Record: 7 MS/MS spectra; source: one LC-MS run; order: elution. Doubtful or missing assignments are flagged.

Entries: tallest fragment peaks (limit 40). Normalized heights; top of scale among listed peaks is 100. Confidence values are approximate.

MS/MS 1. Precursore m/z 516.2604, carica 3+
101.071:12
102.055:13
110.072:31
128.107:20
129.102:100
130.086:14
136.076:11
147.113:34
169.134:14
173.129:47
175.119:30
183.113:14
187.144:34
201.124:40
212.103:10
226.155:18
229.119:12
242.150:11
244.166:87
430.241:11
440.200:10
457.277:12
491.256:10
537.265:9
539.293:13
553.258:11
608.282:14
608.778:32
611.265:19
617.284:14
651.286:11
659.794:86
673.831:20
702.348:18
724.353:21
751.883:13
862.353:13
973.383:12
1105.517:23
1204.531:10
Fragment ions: no assignments
Call: unidentified

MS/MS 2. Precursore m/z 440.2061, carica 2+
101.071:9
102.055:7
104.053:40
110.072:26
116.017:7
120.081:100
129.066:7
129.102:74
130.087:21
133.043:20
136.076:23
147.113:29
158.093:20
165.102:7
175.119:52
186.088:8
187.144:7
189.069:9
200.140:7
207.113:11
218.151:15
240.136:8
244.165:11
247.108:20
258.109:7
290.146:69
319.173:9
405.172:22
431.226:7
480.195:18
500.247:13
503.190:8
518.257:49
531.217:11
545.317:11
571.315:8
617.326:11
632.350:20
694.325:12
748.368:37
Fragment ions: 104.053 -> M immonium | 129.102 -> y1-H2O | 130.087 -> y1-NH3 | 133.043 -> C(cam) immonium | 147.113 -> y1 | 189.069 -> b2 | 748.368 -> y7
Call: MGADC(+57.02)VVK
Est. probability: 60%

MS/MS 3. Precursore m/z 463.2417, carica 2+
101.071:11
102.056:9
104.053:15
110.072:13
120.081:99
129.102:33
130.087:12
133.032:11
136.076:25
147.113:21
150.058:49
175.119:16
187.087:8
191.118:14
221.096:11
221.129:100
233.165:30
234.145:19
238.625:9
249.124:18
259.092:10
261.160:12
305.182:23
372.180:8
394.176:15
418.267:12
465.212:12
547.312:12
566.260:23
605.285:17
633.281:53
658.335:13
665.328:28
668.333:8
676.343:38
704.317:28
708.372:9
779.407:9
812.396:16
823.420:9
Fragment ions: 102.056 -> E immonium | 120.081 -> F immonium | 129.102 -> y1-H2O | 130.087 -> y1-NH3 | 147.113 -> y1 | 221.129 -> a2 | 234.145 -> y2 | 249.124 -> b2 | 259.092 -> EE internal | 305.182 -> y3 | 372.180 -> EEL internal | 418.267 -> y4 | 547.312 -> y5 | 658.335 -> y6-H2O | 823.420 -> y7
Call: TFEELASK picked at isotope +1
Est. probability: 99%
Mods: none
Monoisotopic mass: 923.4600 Da
Explained intensity: 45%
Backbone bonds with an ion: 7 of 7
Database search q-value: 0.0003
Protein match: peptidylprolyl isomerase (DPMN_157167, A0A9D4EGV2)

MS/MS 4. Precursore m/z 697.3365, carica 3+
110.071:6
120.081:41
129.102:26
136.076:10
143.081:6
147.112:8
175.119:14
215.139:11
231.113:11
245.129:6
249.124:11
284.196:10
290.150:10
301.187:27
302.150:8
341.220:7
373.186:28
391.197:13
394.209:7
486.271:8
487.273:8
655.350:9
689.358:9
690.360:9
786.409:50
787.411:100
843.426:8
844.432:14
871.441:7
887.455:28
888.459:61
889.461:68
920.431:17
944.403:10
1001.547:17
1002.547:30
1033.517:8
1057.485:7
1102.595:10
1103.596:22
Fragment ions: 129.102 -> y1-H2O | 147.112 -> y1 | 920.431 -> y7 | 944.403 -> b8 | 1033.517 -> y8 | 1057.485 -> b9
Call: KPDDMEVELIEETREEK
Est. probability: 90%
Mods: none
Monoisotopic mass: 2088.9885 Da
Explained intensity: 10%
Backbone bonds with an ion: 4 of 16
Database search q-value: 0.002
Protein match: Uncharacterized protein (DPMN_006176, A0A9D4RXI0)

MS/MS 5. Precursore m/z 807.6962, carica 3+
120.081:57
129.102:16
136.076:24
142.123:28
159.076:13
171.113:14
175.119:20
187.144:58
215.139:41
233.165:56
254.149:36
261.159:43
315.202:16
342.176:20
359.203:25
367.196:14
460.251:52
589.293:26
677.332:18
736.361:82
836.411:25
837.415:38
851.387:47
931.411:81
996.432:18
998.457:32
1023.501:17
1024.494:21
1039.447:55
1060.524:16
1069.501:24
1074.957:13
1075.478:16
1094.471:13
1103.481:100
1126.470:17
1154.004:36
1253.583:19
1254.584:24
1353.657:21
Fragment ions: 120.081 -> F immonium | 136.076 -> Y immonium | 159.076 -> TG internal | 175.119 -> y1 | 187.144 -> a2 | 215.139 -> b2 | 254.149 -> b3-H2O | 342.176 -> y3-NH3 | 359.203 -> y3 | 460.251 -> y4 | 589.293 -> y5 | 736.361 -> y6 | 851.387 -> y7 | 931.411 -> y15^2 | 998.457 -> y8 | 1039.447 -> y17^2 | 1069.501 -> y9 | 1094.471 -> y19-H2O^2 | 1103.481 -> y19^2 | 1154.004 -> y20^2
Call: LTGASEPSRC(+57.02)EYAFDFETPSR picked at isotope +1
Est. probability: 99%
Mods: carbamidomethylation on C10
Monoisotopic mass: 2419.0750 Da
Explained intensity: 65%
Backbone bonds with an ion: 12 of 20
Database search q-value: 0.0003
Protein match: Glucosidase 2 subunit beta (DPMN_056755, A0A9D4CV50)

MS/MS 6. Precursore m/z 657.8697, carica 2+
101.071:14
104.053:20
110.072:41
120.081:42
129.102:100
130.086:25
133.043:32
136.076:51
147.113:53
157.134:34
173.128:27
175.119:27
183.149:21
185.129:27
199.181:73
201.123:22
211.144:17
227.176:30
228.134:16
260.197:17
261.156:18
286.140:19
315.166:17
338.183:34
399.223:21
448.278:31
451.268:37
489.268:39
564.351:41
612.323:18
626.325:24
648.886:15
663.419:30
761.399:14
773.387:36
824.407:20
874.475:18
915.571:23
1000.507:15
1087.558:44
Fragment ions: 110.072 -> H immonium | 120.081 -> F immonium | 129.102 -> y1-H2O | 130.086 -> y1-NH3 | 147.113 -> y1 | 199.181 -> a2 | 227.176 -> b2 | 228.134 -> GLG internal | 286.140 -> LGD internal | 315.166 -> LSN internal | 489.268 -> y5 | 626.325 -> y6 | 773.387 -> y7 | 1000.507 -> y9 | 1087.558 -> y10
Call: ILSNLFHGLGDK picked at isotope +1
Est. probability: 99%
Mods: none
Monoisotopic mass: 1312.7139 Da
Explained intensity: 48%
Backbone bonds with an ion: 6 of 11
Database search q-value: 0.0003
Protein match: Eukaryotic translation initiation factor 3 subunit M (DPMN_000778, A0A9D4MK79)

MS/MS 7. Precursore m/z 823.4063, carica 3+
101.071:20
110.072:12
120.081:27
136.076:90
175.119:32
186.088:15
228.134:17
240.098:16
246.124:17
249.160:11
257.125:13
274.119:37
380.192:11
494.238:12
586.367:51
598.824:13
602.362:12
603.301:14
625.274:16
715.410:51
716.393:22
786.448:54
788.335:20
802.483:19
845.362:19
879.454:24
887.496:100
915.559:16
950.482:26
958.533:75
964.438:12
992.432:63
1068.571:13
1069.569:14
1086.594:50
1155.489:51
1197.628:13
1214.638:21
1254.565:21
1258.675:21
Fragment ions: no assignments
Call: no reliable match

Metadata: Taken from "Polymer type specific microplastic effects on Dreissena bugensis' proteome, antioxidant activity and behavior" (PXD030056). Species sampled: Dreissena rostriformis bugensis. Recorded for this sample: material: digestive gland. Digest: trypsin. Run on Q Exactive HF-X.